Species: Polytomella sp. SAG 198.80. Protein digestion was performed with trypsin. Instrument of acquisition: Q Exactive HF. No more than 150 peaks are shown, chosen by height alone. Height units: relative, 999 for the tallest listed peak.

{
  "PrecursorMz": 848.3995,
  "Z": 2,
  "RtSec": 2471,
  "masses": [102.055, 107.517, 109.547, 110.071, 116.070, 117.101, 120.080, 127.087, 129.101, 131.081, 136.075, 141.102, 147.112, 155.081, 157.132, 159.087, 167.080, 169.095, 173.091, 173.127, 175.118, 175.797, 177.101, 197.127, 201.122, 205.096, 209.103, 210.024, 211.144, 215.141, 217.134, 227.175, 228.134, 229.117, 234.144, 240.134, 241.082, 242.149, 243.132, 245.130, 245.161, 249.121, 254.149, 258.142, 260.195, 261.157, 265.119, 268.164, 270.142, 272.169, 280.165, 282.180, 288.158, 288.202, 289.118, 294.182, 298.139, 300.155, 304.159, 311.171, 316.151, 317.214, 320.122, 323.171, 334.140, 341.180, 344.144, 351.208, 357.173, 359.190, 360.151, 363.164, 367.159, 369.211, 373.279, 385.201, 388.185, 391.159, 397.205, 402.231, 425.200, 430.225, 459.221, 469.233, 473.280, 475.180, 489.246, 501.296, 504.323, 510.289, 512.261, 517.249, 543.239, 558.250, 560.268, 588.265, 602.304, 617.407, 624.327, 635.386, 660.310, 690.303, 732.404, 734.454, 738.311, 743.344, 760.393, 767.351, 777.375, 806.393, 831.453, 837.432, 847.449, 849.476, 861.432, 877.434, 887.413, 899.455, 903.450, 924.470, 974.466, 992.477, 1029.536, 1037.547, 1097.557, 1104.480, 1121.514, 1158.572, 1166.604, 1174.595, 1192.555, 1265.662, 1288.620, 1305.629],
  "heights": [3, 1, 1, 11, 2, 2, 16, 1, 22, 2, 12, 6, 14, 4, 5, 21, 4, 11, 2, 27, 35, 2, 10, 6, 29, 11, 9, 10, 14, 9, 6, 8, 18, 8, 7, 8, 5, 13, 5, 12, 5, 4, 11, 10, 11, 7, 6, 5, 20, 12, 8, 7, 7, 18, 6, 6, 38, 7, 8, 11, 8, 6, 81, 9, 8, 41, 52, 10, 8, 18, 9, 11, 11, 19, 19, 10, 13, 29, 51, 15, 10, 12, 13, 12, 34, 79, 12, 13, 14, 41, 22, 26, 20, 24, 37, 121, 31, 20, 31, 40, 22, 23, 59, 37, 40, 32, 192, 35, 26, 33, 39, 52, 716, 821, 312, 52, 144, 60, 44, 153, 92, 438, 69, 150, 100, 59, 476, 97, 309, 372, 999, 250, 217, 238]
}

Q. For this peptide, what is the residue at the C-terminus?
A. Arginine, symbol R.

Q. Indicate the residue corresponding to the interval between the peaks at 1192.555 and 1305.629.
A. The step is 113.074; leucine or isoleucine (L/I) has residue mass 113.084 and matches it.

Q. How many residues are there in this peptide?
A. 16 residues in total.

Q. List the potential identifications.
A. GFDALAEMTGTEGQLR (0.99)

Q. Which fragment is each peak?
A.
102.055 → immonium E
120.080 → immonium F
175.118 → y1
177.101 → a2
205.096 → b2
242.149 → internal QL
288.202 → y2
300.155 → internal DAL
320.122 → b3
334.140 → internal FDA
363.164 → a4
391.159 → b4
473.280 → y4
588.265 → y11-NH3++
760.393 → y7
861.432 → y8
974.466 → y9-H2O
992.477 → y9
1121.514 → y10
1192.555 → y11
1288.620 → y12-NH3
1305.629 → y12

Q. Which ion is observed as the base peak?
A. The peak at m/z 1192.555 belongs to y11, i.e. the last 11 residues (AEMTGTEGQLR), charge 1+.

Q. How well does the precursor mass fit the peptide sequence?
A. The mass error is -5.3 ppm, as the calculated m/z is 848.4040.